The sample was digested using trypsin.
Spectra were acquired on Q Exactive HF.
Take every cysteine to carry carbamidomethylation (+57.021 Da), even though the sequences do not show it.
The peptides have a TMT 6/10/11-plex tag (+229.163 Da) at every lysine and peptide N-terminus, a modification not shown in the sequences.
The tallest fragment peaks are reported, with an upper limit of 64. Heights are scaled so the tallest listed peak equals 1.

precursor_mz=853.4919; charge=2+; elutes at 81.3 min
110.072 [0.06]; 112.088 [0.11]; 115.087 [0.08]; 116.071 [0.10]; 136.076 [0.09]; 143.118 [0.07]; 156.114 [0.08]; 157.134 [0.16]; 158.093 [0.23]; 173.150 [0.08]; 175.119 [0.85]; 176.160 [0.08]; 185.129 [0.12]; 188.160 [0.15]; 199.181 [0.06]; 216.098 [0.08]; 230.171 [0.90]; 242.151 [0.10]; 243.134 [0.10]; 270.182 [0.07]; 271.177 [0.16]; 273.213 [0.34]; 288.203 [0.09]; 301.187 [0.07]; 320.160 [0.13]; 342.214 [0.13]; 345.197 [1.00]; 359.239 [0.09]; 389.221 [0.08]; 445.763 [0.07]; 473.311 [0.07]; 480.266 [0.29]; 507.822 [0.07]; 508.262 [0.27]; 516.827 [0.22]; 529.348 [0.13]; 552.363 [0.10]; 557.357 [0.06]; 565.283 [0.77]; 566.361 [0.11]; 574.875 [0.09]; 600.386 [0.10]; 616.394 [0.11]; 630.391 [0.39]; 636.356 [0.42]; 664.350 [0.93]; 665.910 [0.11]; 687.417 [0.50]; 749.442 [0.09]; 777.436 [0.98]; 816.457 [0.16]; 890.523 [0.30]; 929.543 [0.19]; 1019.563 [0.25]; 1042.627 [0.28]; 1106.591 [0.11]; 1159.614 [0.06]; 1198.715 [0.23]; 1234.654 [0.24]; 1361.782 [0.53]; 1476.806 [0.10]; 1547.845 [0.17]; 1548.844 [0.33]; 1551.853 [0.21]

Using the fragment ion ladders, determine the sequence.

For the precursor at m/z 853.4919 in charge state 2+, the neutral mass is 1704.969 Da.

Take water plus a proton (19.018) as the start and read the y series from the C-terminus:
y1 175.119: +156.101 = R
y2 288.203: +113.084 = L/I
y3 359.239: +71.036 = A
y5 529.348: +170.109 = a gap that could be A + V, or G + L/I
y6 600.386: +71.038 = A
y7 687.417: +87.031 = S
y8 816.457: +129.040 = E
y9 929.543: +113.086 = L/I
y10 1042.627: +113.084 = L/I
y? 1198.715: +156.088 = a gap that could be R, or G + V
y? 1361.782: +163.067 = Y
Interval from the last y ion to the full peptide (MH+): 344.19 = D with the terminal +229.16

The b series is read from the N-terminus and starts from a proton (1.007):
b1 345.197: +344.190 = D with the terminal +229.16
b2 508.262: +163.065 = Y
b3 565.283: +57.021 = G
b4 664.350: +99.067 = V
b5 777.436: +113.086 = L/I
b6 890.523: +113.087 = L/I
b7 1019.563: +129.040 = E
b8 1106.591: +87.028 = S
b? 1234.654: +128.063 = a gap that could be Q, or A + G

b 1234.654 plus y 529.348 differs from the neutral mass plus two protons by 57.02 = G
b 1234.654 plus y 359.239 differs from the neutral mass plus two protons by 113.09 = L/I

The matching sequence is DYGVLLESAGIALR, which has a calculated mass of 1704.961 Da. Telling L from I takes more than these masses.

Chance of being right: 0.99
Matched peaks: 175.119 (y1) | 288.203 (y2) | 359.239 (y3) | 529.348 (y5) | 600.386 (y6) | 687.417 (y7) | 816.457 (y8) | 929.543 (y9) | 1042.627 (y10) | 1198.715 (y12) | 1361.782 (y13) | 345.197 (b1) | 508.262 (b2) | 565.283 (b3) | 664.350 (b4) | 777.436 (b5) | 890.523 (b6) | 1019.563 (b7) | 1106.591 (b8) | 1234.654 (b10) | 158.093 (y1-NH3) | 271.177 (y2-NH3) | 342.214 (y3-NH3) | 1159.614 (b9-H2O) | 480.266 (a2) | 636.356 (a4) | 749.442 (a5) | 157.134 (int IA-CO) | 185.129 (int IA) | 216.098 (int SAG) | 242.151 (int AGI) | 243.134 (int LE) | 270.182 (int GVL) | 320.160 (int YGV) | 112.088 (imm R-NH3) | 136.076 (imm Y) | 230.171 (whole tag)